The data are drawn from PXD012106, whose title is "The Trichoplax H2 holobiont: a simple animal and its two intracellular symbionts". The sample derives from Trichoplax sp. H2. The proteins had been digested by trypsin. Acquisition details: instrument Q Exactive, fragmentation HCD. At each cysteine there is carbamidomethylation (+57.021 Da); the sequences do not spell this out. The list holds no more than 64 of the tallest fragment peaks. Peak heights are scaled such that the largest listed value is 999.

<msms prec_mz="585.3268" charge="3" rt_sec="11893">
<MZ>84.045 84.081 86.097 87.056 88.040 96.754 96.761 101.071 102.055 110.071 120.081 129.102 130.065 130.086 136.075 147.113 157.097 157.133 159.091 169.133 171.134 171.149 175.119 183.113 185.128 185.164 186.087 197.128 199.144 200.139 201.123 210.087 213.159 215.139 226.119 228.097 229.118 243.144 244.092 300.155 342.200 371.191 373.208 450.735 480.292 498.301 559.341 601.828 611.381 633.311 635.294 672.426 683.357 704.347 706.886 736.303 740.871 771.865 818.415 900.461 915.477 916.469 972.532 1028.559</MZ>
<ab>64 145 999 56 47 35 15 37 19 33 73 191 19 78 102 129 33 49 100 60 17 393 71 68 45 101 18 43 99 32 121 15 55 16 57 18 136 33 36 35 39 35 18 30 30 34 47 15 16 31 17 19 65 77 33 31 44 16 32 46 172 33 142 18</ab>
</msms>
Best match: LDIAANKLPSIDQVEK (confidence 90%)
Molecular formula: C77H132N20O26
Error: -2.0 ppm
Bonds covered: 6 of 15
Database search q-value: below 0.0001
Neutral mass: 1752.959 Da
Order not fixed by the main ion series: L1-D2, A4-K7, S10-E15
What each peak is: imm(L/I) 86.097 | y1-18 129.102 | y8 915.477 | imm(K-17) 84.081 | b2 229.118 | y1 147.113 | a2 201.123 | y1-17 130.086 | imm(E-18) 84.045 | imm(N) 87.056 | imm(D) 88.040 | b3 342.200 | imm(Q) 101.071 | int(DIAA) 371.191 | int(DIA) 300.155 | y13^2 706.886 | y7 818.415 | imm(E) 102.055 | y9 1028.559